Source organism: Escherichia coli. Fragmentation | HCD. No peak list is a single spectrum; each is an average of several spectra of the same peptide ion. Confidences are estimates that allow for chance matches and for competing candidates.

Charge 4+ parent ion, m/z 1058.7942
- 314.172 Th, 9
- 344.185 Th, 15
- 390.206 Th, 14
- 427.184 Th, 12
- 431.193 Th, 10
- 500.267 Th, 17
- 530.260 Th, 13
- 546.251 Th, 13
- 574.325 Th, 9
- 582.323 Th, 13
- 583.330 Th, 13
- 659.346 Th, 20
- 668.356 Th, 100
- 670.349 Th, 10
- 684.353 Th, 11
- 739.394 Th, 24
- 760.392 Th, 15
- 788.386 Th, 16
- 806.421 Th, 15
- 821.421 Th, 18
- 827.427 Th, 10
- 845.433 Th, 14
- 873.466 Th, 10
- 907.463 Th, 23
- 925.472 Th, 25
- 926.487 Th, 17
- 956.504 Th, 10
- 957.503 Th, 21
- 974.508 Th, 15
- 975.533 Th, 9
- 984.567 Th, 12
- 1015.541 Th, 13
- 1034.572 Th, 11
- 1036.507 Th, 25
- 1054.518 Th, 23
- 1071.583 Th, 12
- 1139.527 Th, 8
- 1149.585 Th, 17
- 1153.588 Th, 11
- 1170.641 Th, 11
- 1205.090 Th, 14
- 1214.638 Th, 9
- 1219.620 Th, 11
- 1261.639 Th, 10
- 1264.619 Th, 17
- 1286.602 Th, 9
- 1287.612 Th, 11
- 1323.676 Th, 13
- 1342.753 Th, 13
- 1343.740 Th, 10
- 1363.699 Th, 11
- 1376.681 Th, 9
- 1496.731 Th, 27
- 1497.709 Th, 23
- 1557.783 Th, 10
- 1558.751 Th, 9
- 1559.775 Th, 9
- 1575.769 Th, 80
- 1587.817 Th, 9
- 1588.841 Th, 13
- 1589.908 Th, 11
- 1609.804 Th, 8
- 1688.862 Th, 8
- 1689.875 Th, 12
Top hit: GLSGPAVLQISSYWQPGEFVSINLLPDVDLETFLNEQR
Conf.: fairly confident, 90%
Modified residues: none
Molecular formula: C193H295N47O60
Theoretical neutral mass: 4231.1477 Da
Share of listed intensity explained: 34%
Backbone bonds with an ion: 11 of 37
Source protein: Ribosomal RNA dihydrouridine synthase (rdsA, P37631)
Residues: 234-271
Residues the ladder does not order: G1-V7, L8-Q15, P16-L24, P26-D27, L34-R38
Fragment annotation:
1575.769 → y13
1036.507 → y8
907.463 → y7
659.346 → y5
1264.619 → y10
1149.585 → y9
788.386 → y13++
806.421 → y6
344.185 → int. LET
1588.841 → b15 isotope
582.323 → b7
530.260 → int. PGEFV
1689.875 → y14 isotope
427.184 → int. PDVD
1363.699 → y11
431.193 → int. PGEF
1587.817 → b15
1558.751 → y13-NH3
1559.775 → y13-NH3 isotope
1688.862 → y14